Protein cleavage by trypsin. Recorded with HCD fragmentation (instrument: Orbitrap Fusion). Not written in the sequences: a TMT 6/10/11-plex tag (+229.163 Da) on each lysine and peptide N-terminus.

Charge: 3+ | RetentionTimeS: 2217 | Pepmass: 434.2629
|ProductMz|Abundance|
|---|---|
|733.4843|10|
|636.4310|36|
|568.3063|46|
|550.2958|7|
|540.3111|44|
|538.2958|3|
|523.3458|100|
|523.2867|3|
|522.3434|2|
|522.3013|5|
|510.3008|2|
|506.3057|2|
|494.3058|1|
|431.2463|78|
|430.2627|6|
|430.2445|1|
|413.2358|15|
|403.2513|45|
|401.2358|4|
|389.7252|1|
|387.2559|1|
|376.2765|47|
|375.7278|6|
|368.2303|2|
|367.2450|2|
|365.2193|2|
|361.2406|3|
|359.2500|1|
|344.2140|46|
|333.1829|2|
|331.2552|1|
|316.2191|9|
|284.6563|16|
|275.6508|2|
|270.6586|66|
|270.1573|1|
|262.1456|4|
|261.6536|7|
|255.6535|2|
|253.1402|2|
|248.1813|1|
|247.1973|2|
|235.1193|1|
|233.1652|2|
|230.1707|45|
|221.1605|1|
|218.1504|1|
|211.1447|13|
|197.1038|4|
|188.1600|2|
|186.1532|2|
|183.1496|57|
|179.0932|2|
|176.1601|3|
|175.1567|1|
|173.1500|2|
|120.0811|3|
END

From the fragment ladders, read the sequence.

Precursor at m/z 434.2629 and 3+, hence neutral mass 1299.767 Da.

Reading from the C-terminal end, the y series starts at water plus a proton (19.018):
y1 376.2765: +357.2587 = K(+229.16)
y2 523.3458: +147.0693 = F
y3 636.4310: +113.0852 = L/I
y4 733.4843: +97.0533 = P
From: last y ion; to: whole peptide (MH+); difference: 567.29 = an unresolved gap

b fragments, read from the N-terminus, starting with one proton (1.007):
b1 344.2140: +343.2067 = N with the terminal +229.16
b2 431.2463: +87.0323 = S
b3 568.3063: +137.0600 = H

Result: NSHPLFK, 1299.771 Da (calculated). These steps cannot tell L from I.

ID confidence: 99%
Peak assignments:
120.08	F immonium
183.15	int(PL-CO)
211.14	int(PL)
230.17	intact tag
235.12	int(HP)
275.65	b3-H2O 2+
284.66	b3 2+
316.22	a1
333.18	b4 2+
344.21	b1
359.25	y1-NH3
367.25	y4 2+
376.28	y1
389.73	b5 2+
403.25	a2
413.24	b2-H2O
431.25	b2
523.35	y2
540.31	a3
550.30	b3-H2O
568.31	b3
636.43	y3
733.48	y4